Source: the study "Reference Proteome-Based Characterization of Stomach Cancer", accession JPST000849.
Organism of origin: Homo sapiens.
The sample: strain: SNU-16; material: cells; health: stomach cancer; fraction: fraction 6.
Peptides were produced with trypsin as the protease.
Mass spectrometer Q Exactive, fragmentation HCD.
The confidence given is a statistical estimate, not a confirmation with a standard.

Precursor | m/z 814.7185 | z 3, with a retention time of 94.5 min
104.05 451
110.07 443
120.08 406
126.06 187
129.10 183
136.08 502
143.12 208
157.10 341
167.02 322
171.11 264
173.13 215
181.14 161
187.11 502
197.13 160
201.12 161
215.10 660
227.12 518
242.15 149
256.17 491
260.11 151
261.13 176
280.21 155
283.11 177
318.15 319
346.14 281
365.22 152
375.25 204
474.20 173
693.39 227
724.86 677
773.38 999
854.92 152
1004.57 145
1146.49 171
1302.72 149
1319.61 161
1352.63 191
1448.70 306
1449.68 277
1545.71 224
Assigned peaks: 104.05 -> M immonium; 110.07 -> H immonium; 136.08 -> Y immonium; 143.12 -> internal GL-CO; 171.11 -> internal GL; 187.11 -> a2; 215.10 -> b2; 227.12 -> y2; 242.15 -> internal AGL; 260.11 -> internal MAG; 261.13 -> internal LM[Oxidation]; 318.15 -> a3; 346.14 -> b3; 474.20 -> b5; 724.86 -> y12²⁺; 773.38 -> y13²⁺; 854.92 -> y14²⁺; 1448.70 -> y12
Putative peptide: DVMAGLM[Oxidation]YPPPLYDAHELWHA (good, 90%)
PTMs: oxidation on M7; Chemical formula: C113H160N26O31S2; Theoretical neutral mass: 2441.1184 Da; Explained intensity: 59%; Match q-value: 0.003; Termini: one end was not made by the enzyme; Order not shown by the fragments: D1-V2, A4-G5, L6-M7, P10-W19, H20-A21